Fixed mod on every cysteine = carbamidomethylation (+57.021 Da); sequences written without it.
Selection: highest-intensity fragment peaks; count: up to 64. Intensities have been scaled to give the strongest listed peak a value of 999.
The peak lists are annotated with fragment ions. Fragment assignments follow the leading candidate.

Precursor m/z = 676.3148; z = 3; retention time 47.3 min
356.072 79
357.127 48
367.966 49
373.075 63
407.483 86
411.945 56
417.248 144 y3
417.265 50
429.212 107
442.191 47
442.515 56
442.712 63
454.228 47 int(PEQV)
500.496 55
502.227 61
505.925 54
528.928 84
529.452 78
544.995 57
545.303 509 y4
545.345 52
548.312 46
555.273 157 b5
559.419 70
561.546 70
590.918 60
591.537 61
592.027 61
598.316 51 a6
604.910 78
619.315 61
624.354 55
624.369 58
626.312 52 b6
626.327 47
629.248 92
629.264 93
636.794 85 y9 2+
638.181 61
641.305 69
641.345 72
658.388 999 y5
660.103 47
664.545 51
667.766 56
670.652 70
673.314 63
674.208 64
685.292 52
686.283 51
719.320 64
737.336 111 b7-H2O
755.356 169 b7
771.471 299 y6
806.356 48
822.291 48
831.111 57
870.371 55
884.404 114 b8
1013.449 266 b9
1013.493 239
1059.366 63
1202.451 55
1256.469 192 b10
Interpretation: TPEQVAEEEY(+79.97)LLQELR (0.99)
Mass error: -3.5 ppm
Explained intensity: 49%
Bonds covered: 9 of 15
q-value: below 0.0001
Protein: DNA methyltransferase 1-associated protein 1 (DMAP1, Q9NPF5)
Protein positions: 237-252
Taxon: Homo sapiens
Measured neutral mass: 2025.923 Da

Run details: The material is from Homo sapiens. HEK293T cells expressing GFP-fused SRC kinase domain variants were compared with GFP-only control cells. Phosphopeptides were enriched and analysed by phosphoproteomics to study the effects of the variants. Conditions of this sample: strain: HEK293T; material: cell lysate; extract: TiO2 phosphopeptide enrichment. The digestion used trypsin.